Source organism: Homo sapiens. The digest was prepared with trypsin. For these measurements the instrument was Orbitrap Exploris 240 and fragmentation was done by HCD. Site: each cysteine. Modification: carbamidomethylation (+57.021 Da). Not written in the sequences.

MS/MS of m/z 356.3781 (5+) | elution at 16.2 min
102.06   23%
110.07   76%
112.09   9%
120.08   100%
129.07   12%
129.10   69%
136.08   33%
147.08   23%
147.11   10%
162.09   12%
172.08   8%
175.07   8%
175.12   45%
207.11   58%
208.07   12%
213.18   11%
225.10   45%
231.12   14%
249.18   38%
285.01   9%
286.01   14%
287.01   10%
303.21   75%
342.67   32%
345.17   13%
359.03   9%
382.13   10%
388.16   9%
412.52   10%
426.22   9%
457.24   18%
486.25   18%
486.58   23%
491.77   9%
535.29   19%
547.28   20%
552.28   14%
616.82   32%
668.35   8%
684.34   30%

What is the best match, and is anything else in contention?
{"SSFSHYSGLKHEDKR": 0.99}

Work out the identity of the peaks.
{"E immonium": 102.06, "H immonium": 110.07, "R-NH3 immonium": 112.09, "F immonium": 120.08, "Y immonium": 136.08, "a2": 147.08, "b2": 175.07, "y1": 175.12, "internal SH": 225.10, "y2": 303.21, "y5++": 342.67, "internal HED": 382.13, "internal SHY": 388.16, "y11+++": 457.24, "y12+++": 486.25, "y12+++ 13C": 486.58, "y8++": 491.77, "y9++": 535.29, "y4": 547.28, "y10++": 616.82, "y5": 684.34}

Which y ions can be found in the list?
y1, y2, y4, y5, y8, y9, y10, y11 and y12.